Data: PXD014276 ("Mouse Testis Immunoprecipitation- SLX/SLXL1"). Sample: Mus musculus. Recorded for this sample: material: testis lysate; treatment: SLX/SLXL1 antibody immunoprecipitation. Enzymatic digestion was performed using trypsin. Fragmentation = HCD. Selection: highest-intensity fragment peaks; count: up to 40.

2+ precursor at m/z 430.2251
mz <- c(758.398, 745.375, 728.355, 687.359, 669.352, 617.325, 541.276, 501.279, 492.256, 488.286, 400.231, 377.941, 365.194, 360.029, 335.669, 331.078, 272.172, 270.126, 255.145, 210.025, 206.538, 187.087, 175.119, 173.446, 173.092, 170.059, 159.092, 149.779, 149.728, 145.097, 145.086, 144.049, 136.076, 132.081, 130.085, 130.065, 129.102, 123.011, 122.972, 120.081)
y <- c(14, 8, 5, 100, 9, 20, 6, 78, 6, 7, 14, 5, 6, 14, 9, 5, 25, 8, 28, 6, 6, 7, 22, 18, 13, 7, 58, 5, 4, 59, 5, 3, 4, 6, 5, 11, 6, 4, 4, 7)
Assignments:
mz,ion
175.119,y1+ +R
272.172,y2+ +P
400.231,y3+ +Q
501.279,y4+ +T
687.359,y5+ +W
758.398,y6+ +A
173.092,b2+ +TA
255.145,y2-NH3+
669.352,y5-H2O+
335.669,y5-NH3++
145.097,a2+
159.092,imm(W)
Suggested sequence: TAWTQPR
Posterior probability: 0.99
Lower-ranked matches: n/a
Modifications: none
Calculated monoisotopic mass: 858.4348 Da
Precursor mass error: +1.0 ppm
Cleavages seen: 6 of 6
Peptide ends: one end was not made by the enzyme
Residues whose order the peaks leave open: none